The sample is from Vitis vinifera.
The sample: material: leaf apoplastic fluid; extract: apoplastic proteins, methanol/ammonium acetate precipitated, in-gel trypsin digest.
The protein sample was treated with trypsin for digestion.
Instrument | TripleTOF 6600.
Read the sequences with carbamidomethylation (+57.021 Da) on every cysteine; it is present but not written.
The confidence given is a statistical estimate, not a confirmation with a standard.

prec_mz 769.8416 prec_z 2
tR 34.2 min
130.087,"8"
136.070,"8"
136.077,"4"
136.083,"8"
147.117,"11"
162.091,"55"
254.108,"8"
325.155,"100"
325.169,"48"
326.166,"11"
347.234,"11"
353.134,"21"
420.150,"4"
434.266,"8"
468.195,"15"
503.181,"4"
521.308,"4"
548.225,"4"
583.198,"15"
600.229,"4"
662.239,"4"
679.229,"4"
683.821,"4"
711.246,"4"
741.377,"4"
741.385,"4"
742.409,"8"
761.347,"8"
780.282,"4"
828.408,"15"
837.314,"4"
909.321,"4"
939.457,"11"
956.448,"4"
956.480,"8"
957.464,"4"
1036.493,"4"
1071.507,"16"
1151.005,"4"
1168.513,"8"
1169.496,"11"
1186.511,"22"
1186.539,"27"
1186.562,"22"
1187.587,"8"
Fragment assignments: 147.117 y1 +K, 347.234 y3 +SI, 434.266 y4 +S, 521.308 y5 +S, 741.377 y7 +GY, 828.408 y8 +S, 956.480 y9 +Q, 1071.507 y10 +D, 1186.511 y11 +D, 468.195 b3 +[Delta:H(2)C(2)]-YYD, 583.198 b4 +D, 711.246 b5 +Q, 130.087 y1-NH3, 939.457 y9-NH3, 1168.513 y11-H2O, 1169.496 y11-NH3, 780.282 b6-H2O, 837.314 b7-H2O, 162.091 a1, 325.155 a2, 761.347 parent-NH3(2+), 136.077 Imm-Y
Sequences that fit: {"[Delta:H(2)C(2)]-YYDDQSGYSSSIK": "strong, 85%"}
Precursor mass error: +7.4 ppm
Matched intensity: 61%
Bonds covered: 9 of 12
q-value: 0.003
Precursor neutral mass: 1537.669 Da
Order taken from the database: Y1-Y2, G7-Y8, S11-I12